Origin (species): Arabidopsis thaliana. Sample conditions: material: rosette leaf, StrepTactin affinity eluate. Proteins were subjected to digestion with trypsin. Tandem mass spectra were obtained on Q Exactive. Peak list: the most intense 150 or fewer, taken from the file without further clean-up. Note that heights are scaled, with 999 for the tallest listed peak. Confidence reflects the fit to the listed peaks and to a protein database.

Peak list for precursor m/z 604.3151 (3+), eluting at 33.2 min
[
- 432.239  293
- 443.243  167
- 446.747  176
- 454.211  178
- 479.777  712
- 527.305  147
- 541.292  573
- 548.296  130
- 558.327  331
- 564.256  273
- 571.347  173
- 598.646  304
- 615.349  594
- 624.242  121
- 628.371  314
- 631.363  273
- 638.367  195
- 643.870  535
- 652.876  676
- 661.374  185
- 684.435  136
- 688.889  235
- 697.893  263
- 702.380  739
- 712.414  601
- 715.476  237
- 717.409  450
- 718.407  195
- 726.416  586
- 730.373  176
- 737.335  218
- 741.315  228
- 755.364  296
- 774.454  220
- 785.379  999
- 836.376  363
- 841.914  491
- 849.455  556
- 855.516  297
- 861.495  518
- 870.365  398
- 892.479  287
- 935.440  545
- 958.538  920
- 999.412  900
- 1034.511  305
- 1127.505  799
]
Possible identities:
#1 KITDIIKEEEASFC[Carbamidomethyl]K: 0.99
PTMs: carbamidomethylation on C14
Formula: C79H131N19O27S
Theoretical neutral mass: 1809.9183 Da
Share of listed intensity explained: 27%
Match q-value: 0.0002
Neutral mass: 1809.923 Da
Peak labels: 454.211 y3; 527.305 b9-NH3 2+; 564.256 y9 2+; 571.347 b5; 598.646 precursor-NH3 3+; 684.435 b6; 741.315 y6; 785.379 y13 2+; 841.914 y14 2+; 870.365 y7; 999.412 y8; 1127.505 y9